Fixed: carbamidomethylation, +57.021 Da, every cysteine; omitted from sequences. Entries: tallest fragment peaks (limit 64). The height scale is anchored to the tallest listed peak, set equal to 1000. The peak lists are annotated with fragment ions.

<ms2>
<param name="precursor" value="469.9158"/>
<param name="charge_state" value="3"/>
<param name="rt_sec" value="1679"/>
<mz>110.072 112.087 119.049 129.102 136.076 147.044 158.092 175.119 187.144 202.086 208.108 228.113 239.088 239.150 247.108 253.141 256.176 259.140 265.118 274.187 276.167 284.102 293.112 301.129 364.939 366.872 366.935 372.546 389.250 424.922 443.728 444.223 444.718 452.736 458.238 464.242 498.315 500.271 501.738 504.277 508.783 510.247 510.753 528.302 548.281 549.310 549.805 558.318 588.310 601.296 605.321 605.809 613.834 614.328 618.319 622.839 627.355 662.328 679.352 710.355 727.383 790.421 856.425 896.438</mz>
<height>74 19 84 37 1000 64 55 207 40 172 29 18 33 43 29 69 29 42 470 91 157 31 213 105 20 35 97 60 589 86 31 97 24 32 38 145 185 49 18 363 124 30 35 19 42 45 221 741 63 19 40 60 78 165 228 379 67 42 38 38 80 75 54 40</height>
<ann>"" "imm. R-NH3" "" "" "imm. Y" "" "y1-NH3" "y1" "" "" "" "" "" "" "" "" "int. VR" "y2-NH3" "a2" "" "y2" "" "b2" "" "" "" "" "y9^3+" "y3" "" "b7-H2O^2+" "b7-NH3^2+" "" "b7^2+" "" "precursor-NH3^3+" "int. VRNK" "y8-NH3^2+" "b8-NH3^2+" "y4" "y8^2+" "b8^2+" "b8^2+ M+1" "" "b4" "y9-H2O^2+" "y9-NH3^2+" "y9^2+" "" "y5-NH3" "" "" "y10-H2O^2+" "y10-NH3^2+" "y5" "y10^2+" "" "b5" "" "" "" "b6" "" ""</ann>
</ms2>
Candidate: YEVRNKNDLTR
Confidence in the match: firm, 99%
Next best: nothing close
Molecular formula: C59H98N20O20 | Monoisotopic mass: 1406.7266 Da | Species: Homo sapiens | Observed mass: 1406.726 Da | Order not shown by the fragments: none

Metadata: This sample is of Homo sapiens origin. Proteolytic enzyme: trypsin. Fragmented by HCD.